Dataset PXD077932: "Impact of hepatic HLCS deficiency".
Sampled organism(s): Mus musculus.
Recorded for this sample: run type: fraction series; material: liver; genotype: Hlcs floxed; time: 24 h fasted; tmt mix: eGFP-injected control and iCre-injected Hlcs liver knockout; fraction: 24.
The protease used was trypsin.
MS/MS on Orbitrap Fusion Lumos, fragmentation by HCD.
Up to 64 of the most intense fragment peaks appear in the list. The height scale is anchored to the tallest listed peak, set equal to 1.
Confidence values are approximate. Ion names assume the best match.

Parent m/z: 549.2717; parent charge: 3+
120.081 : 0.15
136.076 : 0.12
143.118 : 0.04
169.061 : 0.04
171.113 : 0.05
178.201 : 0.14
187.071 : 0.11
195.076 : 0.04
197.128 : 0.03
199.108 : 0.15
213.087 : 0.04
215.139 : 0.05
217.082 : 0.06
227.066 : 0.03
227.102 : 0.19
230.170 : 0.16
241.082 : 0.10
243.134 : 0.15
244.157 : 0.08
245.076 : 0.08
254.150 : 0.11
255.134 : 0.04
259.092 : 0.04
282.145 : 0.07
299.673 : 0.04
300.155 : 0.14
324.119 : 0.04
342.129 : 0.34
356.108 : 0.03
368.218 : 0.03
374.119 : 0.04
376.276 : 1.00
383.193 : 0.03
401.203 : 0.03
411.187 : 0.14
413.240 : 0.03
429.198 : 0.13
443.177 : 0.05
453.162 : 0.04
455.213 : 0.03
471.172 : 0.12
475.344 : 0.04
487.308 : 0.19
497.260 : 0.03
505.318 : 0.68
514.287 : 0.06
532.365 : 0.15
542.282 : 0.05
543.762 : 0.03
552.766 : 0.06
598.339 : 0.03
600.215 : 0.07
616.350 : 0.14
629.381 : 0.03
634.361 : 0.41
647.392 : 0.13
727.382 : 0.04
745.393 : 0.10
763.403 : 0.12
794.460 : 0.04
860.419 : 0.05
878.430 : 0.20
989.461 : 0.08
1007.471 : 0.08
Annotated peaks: 376.276 y1+; 505.318 y2+; 634.361 y3+; 763.403 y4+; 878.430 y5+; 1007.471 y6+; 552.766 y7++; 187.071 b2+; 300.155 b3+; 429.198 b4+; 542.282 b5+; 487.308 y2-H2O+; 244.157 y2-H2O++; 616.350 y3-H2O+; 745.393 y4-H2O+; 860.419 y5-H2O+; 989.461 y6-H2O+; 543.762 y7-H2O++; 169.061 b2-H2O+; 282.145 b3-H2O+; 411.187 b4-H2O+; 401.203 a4+; 514.287 a5+; 143.118 GL-CO internal; 171.113 GL internal; 199.108 PE-CO internal; 215.139 LE-CO internal; 217.082 ED-CO internal; 227.066 ED-H2O internal; 227.102 PE internal; 241.082 EE-H2O internal; 243.134 LE internal; 245.076 ED internal; 259.092 EE internal; 324.119 PED-H2O internal; 342.129 PED internal; 356.108 EDE-H2O internal; 374.119 EDE internal; 413.240 GLEL internal; 455.213 LPED internal; 471.172 PEDE internal; 600.215 PEDEE internal; 230.170 intact tag
Proposed sequence: EGLELPEDEEEK(tmt)
Probability correct: 0.99
Formula: C67[13C]4H113N14[15N]O29; Calculated monoisotopic mass: 1644.7933 Da; Share of listed intensity explained: 81%; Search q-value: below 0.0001; Precursor neutral mass: 1644.793 Da; Order taken from the database: E1-G2